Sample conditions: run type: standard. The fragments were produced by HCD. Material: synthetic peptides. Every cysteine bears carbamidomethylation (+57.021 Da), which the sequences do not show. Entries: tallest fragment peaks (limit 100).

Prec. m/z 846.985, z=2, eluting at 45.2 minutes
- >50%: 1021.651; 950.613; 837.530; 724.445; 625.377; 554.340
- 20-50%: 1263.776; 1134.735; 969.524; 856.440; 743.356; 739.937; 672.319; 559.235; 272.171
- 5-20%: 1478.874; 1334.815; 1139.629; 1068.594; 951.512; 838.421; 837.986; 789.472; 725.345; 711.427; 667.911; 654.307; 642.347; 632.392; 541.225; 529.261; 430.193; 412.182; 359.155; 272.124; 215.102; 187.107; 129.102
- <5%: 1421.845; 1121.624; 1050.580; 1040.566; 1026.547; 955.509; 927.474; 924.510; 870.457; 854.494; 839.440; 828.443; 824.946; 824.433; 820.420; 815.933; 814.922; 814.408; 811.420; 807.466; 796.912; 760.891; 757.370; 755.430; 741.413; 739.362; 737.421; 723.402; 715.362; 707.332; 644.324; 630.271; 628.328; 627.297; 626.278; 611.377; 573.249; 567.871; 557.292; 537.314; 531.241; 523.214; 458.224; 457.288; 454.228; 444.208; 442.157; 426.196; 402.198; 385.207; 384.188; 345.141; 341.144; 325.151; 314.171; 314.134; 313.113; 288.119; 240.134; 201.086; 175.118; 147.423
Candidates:
#1 DVGSAELALLVAPGKPR 99%
Modified residues: none
Elemental formula: C75H129N21O23
Matched intensity: 88%
Cleavages seen: 15 of 16
Order not fixed by the main ion series: G14-K15
Fragment assignments:
175.12  y1
272.17  y2
457.29  y4
554.34  y5
625.38  y6
724.45  y7
837.53  y8
950.61  y9
1021.65  y10
1134.74  y11
567.87  y11^2+
1263.78  y12
632.39  y12^2+
1334.82  y13
667.91  y13^2+
1421.85  y14
711.43  y14^2+
1478.87  y15
739.94  y15^2+
789.47  y16^2+
215.10  b2
272.12  b3
359.16  b4
430.19  b5
559.24  b6
672.32  b7
743.36  b8
856.44  b9
969.52  b10
1068.59  b11
1139.63  b12
537.31  y5-17
341.14  b4-18
412.18  b5-18
541.23  b6-18
654.31  b7-18
725.35  b8-18
951.51  b10-18
1050.58  b11-18
1121.62  b12-18
187.11  a2
402.20  a5
531.24  a6
644.32  a7
715.36  a8
828.44  a9
837.99  precursor-18^2+
201.09  AE internal
288.12  SAE internal
314.17  AEL internal
345.14  GSAE internal
385.21  AELA internal